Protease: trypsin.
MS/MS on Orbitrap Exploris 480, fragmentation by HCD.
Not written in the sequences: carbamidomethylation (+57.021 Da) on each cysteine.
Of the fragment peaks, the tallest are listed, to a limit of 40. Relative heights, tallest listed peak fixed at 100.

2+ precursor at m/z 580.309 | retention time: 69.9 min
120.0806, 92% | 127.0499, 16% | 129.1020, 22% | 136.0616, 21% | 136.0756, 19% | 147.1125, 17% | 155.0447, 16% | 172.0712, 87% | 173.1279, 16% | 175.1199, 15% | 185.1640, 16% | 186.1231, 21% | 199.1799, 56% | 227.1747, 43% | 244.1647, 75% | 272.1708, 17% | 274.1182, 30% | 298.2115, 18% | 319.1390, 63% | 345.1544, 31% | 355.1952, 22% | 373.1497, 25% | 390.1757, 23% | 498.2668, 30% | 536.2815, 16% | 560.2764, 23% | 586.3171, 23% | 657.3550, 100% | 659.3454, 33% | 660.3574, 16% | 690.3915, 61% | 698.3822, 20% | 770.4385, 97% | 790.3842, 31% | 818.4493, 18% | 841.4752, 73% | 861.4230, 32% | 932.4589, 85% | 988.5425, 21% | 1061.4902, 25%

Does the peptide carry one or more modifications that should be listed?
No, nothing to report.

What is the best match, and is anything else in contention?
- GNFAIANVEPK, probability 99%

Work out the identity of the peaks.
y1 147.1125 | y2 244.1647 | y5 586.3171 | y6 657.3550 | y7 770.4385 | y8 841.4752 | y9 988.5425 | b2 172.0712 | b3 319.1390 | b4 390.1757 | y1-H2O 129.1020 | y3-H2O 355.1952 | b2-NH3 155.0447 | b4-NH3 373.1497 | imm. F 120.0806
Looks chimeric with: ILAAMVEQAGR [z=2] - y1 175.1199 | b2 227.1747 | b3 298.2115 | y5 560.2764 | y6 659.3454 | y7 790.3842 | y8 861.4230 | y9 932.4589